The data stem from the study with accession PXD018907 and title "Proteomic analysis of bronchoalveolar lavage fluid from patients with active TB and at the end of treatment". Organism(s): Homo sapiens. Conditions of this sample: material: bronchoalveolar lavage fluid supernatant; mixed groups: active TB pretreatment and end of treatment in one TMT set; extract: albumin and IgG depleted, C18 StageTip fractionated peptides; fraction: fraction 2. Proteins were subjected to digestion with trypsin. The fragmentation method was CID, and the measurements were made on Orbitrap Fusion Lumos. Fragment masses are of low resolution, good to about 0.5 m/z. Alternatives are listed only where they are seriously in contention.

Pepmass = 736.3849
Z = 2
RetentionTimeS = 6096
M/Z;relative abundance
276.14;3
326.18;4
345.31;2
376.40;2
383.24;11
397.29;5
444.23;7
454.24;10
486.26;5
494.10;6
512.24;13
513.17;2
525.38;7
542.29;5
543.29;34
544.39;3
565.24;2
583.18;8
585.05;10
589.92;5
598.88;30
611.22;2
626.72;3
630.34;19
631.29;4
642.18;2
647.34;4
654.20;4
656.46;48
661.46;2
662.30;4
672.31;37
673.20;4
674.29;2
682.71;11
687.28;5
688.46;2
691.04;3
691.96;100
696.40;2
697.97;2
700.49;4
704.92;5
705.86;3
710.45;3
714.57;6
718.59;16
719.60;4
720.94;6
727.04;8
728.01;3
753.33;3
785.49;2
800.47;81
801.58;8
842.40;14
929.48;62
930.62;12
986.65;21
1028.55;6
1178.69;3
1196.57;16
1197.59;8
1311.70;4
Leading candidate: (tmt)-DVWGIEGPIDAA
Probability correct: 99%
Other contenders: -
PTMs: a TMT 6/10/11-plex tag on the N-terminus; Calculated monoisotopic mass: 1470.7557 Da; Mass error: -0.3 ppm; Bonds covered: 9 of 11; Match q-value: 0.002; Taxon: Homo sapiens; Termini: one end was not made by the enzyme; Order not shown by the fragments: P8-I9
Peak assignments: 276.14 y3 | 345.31 b1 | 444.23 b2 | 486.26 y5 | 543.29 y6 | 544.39 y6 13C | 630.34 b3 | 631.29 b3 13C | 672.31 y7 | 673.20 y7 13C | 687.28 b4 | 688.46 b4 13C | 785.49 y8 | 800.47 b5 | 801.58 b5 13C | 842.40 y9 | 929.48 b6 | 930.62 b6 13C | 986.65 b7 | 1028.55 y10 | 1178.69 b9-H2O | 1196.57 b9 | 1197.59 b9 13C | 1311.70 b10